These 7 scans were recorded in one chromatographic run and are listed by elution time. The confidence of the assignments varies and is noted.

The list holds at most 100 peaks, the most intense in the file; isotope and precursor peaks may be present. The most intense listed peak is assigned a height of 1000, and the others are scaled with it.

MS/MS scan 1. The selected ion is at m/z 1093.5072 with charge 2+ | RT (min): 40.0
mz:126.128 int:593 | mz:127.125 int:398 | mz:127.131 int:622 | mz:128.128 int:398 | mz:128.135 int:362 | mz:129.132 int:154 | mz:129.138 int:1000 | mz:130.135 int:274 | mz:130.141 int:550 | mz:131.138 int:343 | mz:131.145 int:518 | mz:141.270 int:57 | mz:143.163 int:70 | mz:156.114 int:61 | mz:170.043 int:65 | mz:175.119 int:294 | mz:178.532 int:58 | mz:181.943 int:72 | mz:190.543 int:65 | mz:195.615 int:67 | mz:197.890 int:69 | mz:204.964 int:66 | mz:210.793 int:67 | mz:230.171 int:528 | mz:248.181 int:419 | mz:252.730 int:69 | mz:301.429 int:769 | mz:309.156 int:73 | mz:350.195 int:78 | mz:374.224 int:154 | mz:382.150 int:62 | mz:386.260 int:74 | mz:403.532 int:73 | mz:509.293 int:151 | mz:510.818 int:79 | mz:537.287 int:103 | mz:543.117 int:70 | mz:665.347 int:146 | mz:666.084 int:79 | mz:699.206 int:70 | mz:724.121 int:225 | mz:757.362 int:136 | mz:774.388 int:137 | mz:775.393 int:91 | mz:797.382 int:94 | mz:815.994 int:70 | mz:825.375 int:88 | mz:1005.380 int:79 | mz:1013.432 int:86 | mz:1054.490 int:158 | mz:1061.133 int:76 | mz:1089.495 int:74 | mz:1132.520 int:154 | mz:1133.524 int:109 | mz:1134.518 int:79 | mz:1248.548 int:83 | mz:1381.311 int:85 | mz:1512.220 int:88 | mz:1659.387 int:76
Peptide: [TMT6plex]-GSYQC[Carbamidomethyl]IDTPC[Carbamidomethyl]PPNYQR at M+1 [90%]
PTMs: a TMT 6/10/11-plex tag on the N-terminus, carbamidomethylation on C5 and carbamidomethylation on C10
Monoisotopic mass: 2183.9931 Da
Protein match: Hemicentin-1 (Hmcn1, D3YXG0)
Precursor neutral mass: 2185.000 Da (M+1 peak)
Order not shown by the fragments: G1-S2, I6-D7, T8-C10, P11-Q15
Annotation:
reporter ion: 126.128
reporter ion: 127.125
reporter ion: 127.131
reporter ion: 128.128
reporter ion: 128.135
reporter ion: 129.132
reporter ion: 129.138
reporter ion: 130.135
reporter ion: 130.141
reporter ion: 131.138
reporter ion: 131.145
y1: 175.119
cleaved tag: 230.171
PPN internal: 309.156
b2: 374.224
a3: 509.293
b3: 537.287
b4: 665.347
y6-NH3: 757.362
y6: 774.388
y6 isotope: 775.393
a5: 797.382
b5: 825.375
y9: 1132.520
y9 isotope: 1133.524
y9 2nd isotope: 1134.518

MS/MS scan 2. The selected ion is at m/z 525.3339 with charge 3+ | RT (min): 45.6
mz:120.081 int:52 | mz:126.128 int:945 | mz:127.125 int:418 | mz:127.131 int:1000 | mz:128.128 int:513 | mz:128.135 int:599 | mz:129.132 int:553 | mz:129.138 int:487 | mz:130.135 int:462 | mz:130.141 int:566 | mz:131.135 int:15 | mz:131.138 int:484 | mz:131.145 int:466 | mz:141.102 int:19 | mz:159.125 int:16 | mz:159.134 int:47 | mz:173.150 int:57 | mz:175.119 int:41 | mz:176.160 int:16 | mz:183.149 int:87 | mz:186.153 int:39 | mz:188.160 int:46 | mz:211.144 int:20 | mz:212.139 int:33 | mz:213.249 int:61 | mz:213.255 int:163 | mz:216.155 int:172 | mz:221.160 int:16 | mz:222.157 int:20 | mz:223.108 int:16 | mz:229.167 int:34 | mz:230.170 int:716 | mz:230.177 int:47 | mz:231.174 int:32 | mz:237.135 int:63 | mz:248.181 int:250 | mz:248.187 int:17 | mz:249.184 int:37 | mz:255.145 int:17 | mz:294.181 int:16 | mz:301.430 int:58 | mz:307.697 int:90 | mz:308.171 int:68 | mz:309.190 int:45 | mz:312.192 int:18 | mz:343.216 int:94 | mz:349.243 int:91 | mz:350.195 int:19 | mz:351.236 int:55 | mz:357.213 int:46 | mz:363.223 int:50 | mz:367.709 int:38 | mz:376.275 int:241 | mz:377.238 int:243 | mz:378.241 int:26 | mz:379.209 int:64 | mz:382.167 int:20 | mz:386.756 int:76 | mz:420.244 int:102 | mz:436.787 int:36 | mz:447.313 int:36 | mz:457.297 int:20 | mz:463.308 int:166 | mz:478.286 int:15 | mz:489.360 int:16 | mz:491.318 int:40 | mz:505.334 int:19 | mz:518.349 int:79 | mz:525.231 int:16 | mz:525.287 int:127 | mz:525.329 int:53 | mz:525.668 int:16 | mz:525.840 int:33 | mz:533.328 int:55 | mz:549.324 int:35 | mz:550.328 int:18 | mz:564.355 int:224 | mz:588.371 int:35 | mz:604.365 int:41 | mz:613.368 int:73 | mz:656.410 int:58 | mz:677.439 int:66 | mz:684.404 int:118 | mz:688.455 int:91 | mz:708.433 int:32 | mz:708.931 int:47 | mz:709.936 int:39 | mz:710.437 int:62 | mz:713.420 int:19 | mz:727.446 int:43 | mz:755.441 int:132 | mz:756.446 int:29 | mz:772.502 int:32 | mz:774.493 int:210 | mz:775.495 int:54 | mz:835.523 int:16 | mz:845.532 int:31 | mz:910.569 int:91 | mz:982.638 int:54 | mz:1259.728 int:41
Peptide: [TMT6plex]-FPR[Dimethyl]AAPLTSK[TMT6plex] [85%]
PTMs: a TMT 6/10/11-plex tag on the N-terminus, dimethylation on R3 and a TMT 6/10/11-plex tag on K10
Monoisotopic mass: 1572.9757 Da
Protein match: Cytoplasmic polyadenylation element-binding protein 3 (Cpeb3, Q7TN99)
Precursor neutral mass: 1572.980 Da
Order not shown by the fragments: P2-A4
Annotation:
immonium F: 120.081
reporter ion: 126.128
reporter ion: 127.125
reporter ion: 127.131
reporter ion: 128.128
reporter ion: 128.135
reporter ion: 129.132
reporter ion: 129.138
reporter ion: 130.135
reporter ion: 130.141
reporter ion: 131.135
reporter ion: 131.138
reporter ion: 131.145
cleaved tag: 230.170
cleaved tag isotope: 231.174
PLT-H2O internal: 294.181
PLT internal: 312.192
a1: 349.243
y1: 376.275
b1: 377.238
b1 isotope: 378.241
y2: 463.308
precursor+++: 525.329
precursor+++ isotope: 525.668
y3: 564.355
y4: 677.439
y5: 774.493
y5 isotope: 775.495
y6: 845.532

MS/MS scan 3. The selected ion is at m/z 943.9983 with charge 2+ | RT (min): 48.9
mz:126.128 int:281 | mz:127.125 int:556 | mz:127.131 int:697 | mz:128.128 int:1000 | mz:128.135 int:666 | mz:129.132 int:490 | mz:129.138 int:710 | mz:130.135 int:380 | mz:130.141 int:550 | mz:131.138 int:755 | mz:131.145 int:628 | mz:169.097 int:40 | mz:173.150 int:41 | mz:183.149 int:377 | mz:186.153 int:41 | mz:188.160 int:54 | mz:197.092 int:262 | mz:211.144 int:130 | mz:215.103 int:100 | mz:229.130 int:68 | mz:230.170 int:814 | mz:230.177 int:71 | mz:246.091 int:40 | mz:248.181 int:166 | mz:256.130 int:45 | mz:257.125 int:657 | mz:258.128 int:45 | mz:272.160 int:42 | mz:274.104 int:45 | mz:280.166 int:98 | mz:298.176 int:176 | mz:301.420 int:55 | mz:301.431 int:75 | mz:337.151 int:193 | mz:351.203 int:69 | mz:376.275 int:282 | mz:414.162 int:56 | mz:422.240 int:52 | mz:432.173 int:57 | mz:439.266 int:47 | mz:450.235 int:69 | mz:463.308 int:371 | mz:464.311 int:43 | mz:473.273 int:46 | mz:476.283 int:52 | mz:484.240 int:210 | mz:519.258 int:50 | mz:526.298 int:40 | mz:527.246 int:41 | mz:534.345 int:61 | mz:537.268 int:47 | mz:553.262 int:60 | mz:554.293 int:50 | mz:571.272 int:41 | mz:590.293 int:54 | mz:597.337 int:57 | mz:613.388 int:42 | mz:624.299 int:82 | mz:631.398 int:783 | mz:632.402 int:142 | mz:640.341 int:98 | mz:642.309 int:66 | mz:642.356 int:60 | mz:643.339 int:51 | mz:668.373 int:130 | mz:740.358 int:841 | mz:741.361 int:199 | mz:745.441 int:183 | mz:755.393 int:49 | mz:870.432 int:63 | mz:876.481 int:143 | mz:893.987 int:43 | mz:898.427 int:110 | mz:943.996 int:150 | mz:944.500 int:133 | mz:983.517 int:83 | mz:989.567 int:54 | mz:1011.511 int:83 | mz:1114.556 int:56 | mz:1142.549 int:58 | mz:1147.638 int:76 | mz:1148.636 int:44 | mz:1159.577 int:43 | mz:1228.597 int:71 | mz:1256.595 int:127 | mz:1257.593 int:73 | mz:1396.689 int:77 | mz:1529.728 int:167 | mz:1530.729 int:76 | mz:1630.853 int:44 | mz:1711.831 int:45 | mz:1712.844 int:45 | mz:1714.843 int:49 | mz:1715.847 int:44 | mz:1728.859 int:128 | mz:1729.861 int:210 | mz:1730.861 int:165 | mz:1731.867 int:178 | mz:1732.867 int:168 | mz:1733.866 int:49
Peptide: not identified
Precursor neutral mass: 1885.982 Da

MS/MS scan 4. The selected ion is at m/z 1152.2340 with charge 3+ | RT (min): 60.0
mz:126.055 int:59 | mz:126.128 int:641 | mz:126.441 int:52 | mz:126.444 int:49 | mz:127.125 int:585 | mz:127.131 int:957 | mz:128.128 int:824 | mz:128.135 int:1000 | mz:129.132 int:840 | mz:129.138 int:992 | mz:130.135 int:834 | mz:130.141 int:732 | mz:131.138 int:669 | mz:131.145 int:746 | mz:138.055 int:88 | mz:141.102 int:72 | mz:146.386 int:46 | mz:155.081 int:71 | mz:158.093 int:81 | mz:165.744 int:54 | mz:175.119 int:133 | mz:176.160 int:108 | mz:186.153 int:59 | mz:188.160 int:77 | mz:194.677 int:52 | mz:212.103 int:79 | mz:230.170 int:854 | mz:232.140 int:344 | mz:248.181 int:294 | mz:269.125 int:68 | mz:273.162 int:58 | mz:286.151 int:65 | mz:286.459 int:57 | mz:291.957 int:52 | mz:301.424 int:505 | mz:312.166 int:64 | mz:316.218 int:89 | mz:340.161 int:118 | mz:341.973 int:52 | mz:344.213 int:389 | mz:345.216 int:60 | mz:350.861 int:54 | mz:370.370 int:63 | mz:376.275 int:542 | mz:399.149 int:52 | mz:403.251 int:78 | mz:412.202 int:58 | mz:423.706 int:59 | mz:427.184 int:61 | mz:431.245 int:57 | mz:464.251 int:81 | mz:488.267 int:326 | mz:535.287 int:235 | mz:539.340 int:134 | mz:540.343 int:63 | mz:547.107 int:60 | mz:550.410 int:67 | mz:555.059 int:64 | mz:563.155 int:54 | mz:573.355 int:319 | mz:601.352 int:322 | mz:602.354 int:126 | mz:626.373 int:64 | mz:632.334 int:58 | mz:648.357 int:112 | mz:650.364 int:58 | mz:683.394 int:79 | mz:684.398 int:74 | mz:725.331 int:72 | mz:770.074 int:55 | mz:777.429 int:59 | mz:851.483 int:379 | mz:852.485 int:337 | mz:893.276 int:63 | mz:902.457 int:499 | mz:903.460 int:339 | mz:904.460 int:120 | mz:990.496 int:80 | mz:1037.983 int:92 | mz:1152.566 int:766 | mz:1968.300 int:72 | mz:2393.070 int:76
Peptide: [TMT6plex]-NSGIWDSPELDRNPAEEASSSEPAGSYK[TMT6plex] at M+3 [85%]
PTMs: a TMT 6/10/11-plex tag on the N-terminus and a TMT 6/10/11-plex tag on K28
Monoisotopic mass: 3450.6581 Da
Protein match: Rho guanine nucleotide exchange factor 11 (Arhgef11, Q68FM7)
Precursor neutral mass: 3453.680 Da (M+3 peak)
Order not shown by the fragments: W5-D6, S7-E22, P23-A24
Annotation:
reporter ion: 126.128
reporter ion: 127.125
reporter ion: 127.131
reporter ion: 128.128
reporter ion: 128.135
reporter ion: 129.132
reporter ion: 129.138
reporter ion: 130.135
reporter ion: 130.141
reporter ion: 131.138
reporter ion: 131.145
cleaved tag: 230.170
a1: 316.218
b1: 344.213
b1 isotope: 345.216
y1: 376.275
a2: 403.251
PAEE internal: 427.184
b2: 431.245
b3: 488.267
y2: 539.340
y2 isotope: 540.343
a4: 573.355
b4: 601.352
b4 isotope: 602.354
y3: 626.373
y4: 683.394
y4 isotope: 684.398
y6: 851.483
y6 isotope: 852.485
b6: 902.457
b6 isotope: 903.460
b6 2nd isotope: 904.460

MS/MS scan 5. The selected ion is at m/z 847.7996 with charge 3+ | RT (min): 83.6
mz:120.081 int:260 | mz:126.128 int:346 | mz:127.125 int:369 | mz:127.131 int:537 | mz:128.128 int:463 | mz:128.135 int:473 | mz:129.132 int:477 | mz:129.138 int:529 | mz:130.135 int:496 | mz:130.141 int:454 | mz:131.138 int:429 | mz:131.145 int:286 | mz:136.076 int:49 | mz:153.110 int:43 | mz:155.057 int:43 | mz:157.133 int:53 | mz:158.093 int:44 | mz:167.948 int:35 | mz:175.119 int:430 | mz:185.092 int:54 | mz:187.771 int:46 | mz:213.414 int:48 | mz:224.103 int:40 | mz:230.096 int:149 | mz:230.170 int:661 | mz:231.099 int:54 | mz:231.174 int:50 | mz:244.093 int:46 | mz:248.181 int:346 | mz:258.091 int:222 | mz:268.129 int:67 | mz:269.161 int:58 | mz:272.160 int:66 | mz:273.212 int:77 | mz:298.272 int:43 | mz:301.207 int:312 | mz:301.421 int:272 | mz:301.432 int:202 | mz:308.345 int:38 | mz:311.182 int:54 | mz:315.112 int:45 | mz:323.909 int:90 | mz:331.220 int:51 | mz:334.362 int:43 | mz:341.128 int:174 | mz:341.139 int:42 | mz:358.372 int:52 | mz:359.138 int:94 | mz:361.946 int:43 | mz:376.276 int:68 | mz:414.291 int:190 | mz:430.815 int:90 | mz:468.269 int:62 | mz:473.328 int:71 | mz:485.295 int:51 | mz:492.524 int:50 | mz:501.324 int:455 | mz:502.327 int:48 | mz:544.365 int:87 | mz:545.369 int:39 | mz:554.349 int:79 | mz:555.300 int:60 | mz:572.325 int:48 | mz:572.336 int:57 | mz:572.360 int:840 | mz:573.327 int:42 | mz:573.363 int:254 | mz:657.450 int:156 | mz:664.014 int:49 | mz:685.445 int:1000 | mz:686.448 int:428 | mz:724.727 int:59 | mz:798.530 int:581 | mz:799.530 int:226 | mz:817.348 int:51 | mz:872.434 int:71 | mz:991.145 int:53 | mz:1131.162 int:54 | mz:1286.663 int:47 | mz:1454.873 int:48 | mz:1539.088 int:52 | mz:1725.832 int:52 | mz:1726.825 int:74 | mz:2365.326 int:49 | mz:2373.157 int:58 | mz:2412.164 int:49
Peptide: [TMT6plex]-ALSALLPC[Carbamidomethyl]TVSGN[Deamidated]EVNISPGRR [35%]; alternatively [TMT6plex]-ALSALLPC[Carbamidomethyl]TVSGNEVNISPGRR at M+1 [30%]; alternatively [TMT6plex]-ALSALLPC[Carbamidomethyl]TVSGNEVN[Deamidated]ISPGRR [25%]
Protein match: E3 ubiquitin-protein ligase HERC2 (Herc2, Q4U2R1)
Precursor neutral mass: 2540.377 Da
Annotation for the first candidate:
reporter ion: 126.128
reporter ion: 127.125
reporter ion: 127.131
reporter ion: 128.128
reporter ion: 128.135
reporter ion: 129.132
reporter ion: 129.138
reporter ion: 130.135
reporter ion: 130.141
reporter ion: 131.138
reporter ion: 131.145
y1-NH3: 158.093
y1: 175.119
SP internal: 185.092
PC[Carbamidomethyl]-CO internal: 230.096
cleaved tag: 230.170
PC[Carbamidomethyl]-CO internal isotope: 231.099
cleaved tag isotope: 231.174
PC[Carbamidomethyl] internal: 258.091
LSA internal: 272.160
a1: 273.212
b1: 301.207
PGR internal: 311.182
y2: 331.220
PC[Carbamidomethyl]T-H2O internal: 341.128
PC[Carbamidomethyl]T internal: 359.138
b2: 414.291
y4-NH3: 468.269
a3: 473.328
y4: 485.295
b3: 501.324
b3 isotope: 502.327
a4: 544.365
a4 isotope: 545.369
b4-H2O: 554.349
y5-NH3: 555.300
y5: 572.325
b4: 572.360
b4 isotope: 573.363
a5: 657.450
b5: 685.445
b5 isotope: 686.448
b6: 798.530
b6 isotope: 799.530
y16++: 872.434
y16-H2O: 1725.832
y16-NH3: 1726.825

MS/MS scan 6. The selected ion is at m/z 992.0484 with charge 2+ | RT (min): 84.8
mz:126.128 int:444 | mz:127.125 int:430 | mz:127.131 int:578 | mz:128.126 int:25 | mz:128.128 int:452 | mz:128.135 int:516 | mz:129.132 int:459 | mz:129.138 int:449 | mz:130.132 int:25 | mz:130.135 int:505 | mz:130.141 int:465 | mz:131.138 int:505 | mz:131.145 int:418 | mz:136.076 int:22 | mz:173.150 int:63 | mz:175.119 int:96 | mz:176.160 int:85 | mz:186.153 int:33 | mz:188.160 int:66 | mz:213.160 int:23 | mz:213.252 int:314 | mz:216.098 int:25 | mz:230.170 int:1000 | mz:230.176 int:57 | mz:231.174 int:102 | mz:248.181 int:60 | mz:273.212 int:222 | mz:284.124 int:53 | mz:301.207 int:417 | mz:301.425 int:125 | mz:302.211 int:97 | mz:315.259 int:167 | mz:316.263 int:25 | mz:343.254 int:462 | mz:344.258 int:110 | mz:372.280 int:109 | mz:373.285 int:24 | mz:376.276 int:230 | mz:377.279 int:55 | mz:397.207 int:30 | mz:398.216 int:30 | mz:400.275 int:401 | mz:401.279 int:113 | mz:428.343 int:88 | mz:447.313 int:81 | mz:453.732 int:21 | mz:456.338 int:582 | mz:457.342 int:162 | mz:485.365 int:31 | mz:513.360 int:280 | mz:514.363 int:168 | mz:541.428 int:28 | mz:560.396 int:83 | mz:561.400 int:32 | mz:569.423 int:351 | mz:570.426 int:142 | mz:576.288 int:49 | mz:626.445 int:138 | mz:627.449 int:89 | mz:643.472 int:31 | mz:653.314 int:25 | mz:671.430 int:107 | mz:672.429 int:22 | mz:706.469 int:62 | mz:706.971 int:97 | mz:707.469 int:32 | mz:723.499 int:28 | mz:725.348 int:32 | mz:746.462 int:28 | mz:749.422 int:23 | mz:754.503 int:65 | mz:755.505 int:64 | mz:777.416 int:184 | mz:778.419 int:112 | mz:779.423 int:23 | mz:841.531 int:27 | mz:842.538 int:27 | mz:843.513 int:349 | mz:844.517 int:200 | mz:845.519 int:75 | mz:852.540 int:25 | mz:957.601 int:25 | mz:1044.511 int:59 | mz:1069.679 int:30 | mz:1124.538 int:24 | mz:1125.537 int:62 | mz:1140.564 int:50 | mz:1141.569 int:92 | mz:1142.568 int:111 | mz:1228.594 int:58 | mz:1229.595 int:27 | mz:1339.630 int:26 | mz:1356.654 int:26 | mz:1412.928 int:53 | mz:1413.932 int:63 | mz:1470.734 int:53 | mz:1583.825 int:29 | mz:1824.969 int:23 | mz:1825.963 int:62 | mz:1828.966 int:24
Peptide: [TMT6plex]-AVLLQSPPPC[Carbamidomethyl]ISQWR at M+2 [99%]
PTMs: a TMT 6/10/11-plex tag on the N-terminus and carbamidomethylation on C10
Monoisotopic mass: 1980.0818 Da
Protein match: UMP-CMP kinase 2, mitochondrial (Cmpk2, Q3U5Q7)
Precursor neutral mass: 1982.082 Da (M+2 peak)
Order not shown by the fragments: P7-I11, S12-W14
Annotation:
reporter ion: 126.128
reporter ion: 127.125
reporter ion: 127.131
reporter ion: 128.126
reporter ion: 128.128
reporter ion: 128.135
reporter ion: 129.132
reporter ion: 129.138
reporter ion: 130.132
reporter ion: 130.135
reporter ion: 130.141
reporter ion: 131.138
reporter ion: 131.145
y1: 175.119
cleaved tag: 230.170
cleaved tag isotope: 231.174
a1: 273.212
b1: 301.207
b1 isotope: 302.211
a2: 372.280
a2 isotope: 373.285
b2: 400.275
b2 isotope: 401.279
a3: 485.365
b3: 513.360
b3 isotope: 514.363
y4: 576.288
b4: 626.445
b4 isotope: 627.449
b5: 754.503
b5 isotope: 755.505
b6: 841.531
b6 isotope: 842.538
y9: 1140.564
y9 isotope: 1141.569
y9 2nd isotope: 1142.568

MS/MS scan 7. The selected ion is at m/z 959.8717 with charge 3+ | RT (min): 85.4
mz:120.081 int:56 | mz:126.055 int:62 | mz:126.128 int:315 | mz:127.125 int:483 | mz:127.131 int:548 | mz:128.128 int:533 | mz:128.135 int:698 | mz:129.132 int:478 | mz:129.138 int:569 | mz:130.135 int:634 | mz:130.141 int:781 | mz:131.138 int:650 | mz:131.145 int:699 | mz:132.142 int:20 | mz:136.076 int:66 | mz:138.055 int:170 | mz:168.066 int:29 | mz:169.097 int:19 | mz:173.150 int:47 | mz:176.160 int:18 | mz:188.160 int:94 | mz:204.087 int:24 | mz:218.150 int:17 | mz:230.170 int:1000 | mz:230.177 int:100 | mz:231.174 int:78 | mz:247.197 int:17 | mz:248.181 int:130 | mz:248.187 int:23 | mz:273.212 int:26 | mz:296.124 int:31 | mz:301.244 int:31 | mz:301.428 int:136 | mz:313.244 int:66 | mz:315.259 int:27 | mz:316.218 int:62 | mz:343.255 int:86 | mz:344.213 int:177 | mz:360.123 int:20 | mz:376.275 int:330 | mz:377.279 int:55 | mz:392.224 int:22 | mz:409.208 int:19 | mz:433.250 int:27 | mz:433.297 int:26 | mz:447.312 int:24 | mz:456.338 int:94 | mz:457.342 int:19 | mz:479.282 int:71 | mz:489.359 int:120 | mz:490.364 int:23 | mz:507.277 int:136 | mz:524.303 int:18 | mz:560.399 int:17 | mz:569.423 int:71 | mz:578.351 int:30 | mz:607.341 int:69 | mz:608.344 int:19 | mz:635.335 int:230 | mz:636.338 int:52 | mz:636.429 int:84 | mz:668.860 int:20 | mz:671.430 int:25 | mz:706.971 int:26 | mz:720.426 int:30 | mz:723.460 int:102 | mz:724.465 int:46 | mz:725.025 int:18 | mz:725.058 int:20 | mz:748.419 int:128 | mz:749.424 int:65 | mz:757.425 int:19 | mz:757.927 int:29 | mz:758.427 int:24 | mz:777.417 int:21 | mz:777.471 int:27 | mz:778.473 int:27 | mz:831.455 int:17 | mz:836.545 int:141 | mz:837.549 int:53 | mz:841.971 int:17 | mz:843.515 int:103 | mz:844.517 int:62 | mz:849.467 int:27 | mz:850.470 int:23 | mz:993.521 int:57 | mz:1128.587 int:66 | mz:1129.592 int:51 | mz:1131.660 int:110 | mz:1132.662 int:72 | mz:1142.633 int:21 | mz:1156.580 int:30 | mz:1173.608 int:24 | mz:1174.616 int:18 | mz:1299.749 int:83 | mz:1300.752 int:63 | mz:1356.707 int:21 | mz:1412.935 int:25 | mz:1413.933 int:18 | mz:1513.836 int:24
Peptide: [TMT6plex]-NYQLTSGYK[TMT6plex]PAPM[Oxidation]DLSFIK[TMT6plex] at M+1 [70%]; alternatively [TMT6plex]-NYQLTSGYK[TMT6plex]P[Oxidation]APMDLSFIK[TMT6plex] at M+1 [15%]; alternatively [TMT6plex]-NYQLTSGYK[TMT6plex]PAP[Oxidation]MDLSFIK[TMT6plex] at M+1 [15%]
Protein match: Ryanodine receptor 2 (Ryr2, E9Q401)
Precursor neutral mass: 2876.593 Da (M+1 peak)
Annotation for the first candidate:
immonium F: 120.081
reporter ion: 126.128
reporter ion: 127.125
reporter ion: 127.131
reporter ion: 128.128
reporter ion: 128.135
reporter ion: 129.132
reporter ion: 129.138
reporter ion: 130.135
reporter ion: 130.141
reporter ion: 131.138
reporter ion: 131.145
reporter ion isotope: 132.142
immonium Y: 136.076
cleaved tag: 230.170
cleaved tag isotope: 231.174
a1: 316.218
b1: 344.213
PM[Oxidation]D internal: 360.123
y1: 376.275
y1 isotope: 377.279
a2: 479.282
y2: 489.359
y2 isotope: 490.364
b2: 507.277
GYK[TMT6plex] internal: 578.351
a3: 607.341
a3 isotope: 608.344
b3: 635.335
b3 isotope: 636.338
y3: 636.429
a4: 720.426
y4: 723.460
y4 isotope: 724.465
b4: 748.419
b4 isotope: 749.424
b9++: 757.425
b9++ isotope: 757.927
b9++ 2nd isotope: 758.427
b5-H2O: 831.455
y5: 836.545
y5 isotope: 837.549
b5: 849.467
b5 isotope: 850.470
b7: 993.521
a8: 1128.587
a8 isotope: 1129.592
y8-CH4SO: 1131.660
y8-CH4SO isotope: 1132.662
b8: 1156.580
y10-CH4SO: 1299.749
y10-CH4SO isotope: 1300.752
b9: 1513.836

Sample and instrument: organism=Mus musculus. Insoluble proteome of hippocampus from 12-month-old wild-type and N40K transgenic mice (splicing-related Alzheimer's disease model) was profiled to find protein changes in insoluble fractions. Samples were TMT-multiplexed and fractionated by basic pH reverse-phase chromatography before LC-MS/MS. Digest: trypsin. MS2 spectra: HCD, acquired on Q Exactive HF.